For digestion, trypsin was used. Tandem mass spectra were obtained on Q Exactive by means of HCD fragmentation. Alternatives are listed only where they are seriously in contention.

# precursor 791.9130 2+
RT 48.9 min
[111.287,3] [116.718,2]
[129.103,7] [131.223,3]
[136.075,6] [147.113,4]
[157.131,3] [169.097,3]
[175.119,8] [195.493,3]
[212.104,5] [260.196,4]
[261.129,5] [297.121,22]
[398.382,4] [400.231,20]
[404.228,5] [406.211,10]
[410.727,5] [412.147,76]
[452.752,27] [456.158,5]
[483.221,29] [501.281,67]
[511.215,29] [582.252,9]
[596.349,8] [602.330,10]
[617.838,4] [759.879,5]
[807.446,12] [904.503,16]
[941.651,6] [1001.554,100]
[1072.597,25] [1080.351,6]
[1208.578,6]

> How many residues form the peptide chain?
It has 15 residues.

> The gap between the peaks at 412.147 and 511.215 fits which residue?
The observed gap, 99.068, agrees with the residue mass of valine (V), 99.068.

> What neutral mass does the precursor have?
1581.811 Da [(m/z − 1.00728) × 2].

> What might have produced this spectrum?
[-17.0265]-QGQDVAPPPNPVPQR
ID confidence: 99%

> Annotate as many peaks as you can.
169.097 AP internal, 175.119 y_1, 212.104 PN internal, 297.121 b_3, 400.231 y_3, 404.228 y_7(2+), 406.211 PPPN internal, 412.147 b_4, 452.752 y_8(2+), 483.221 a_5, 501.281 y_9(2+), 511.215 b_5, 582.252 b_6, 596.349 y_5, 602.330 PPPNPV internal, 807.446 y_7, 904.503 y_8, 1001.554 y_9, 1072.597 y_10

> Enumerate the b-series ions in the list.
b3, b4, b5 and b6.

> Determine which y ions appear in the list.
y1, y3, y5, y7, y8, y9 and y10.

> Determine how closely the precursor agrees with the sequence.
+13.6 ppm, based on a calculated m/z of 791.9023.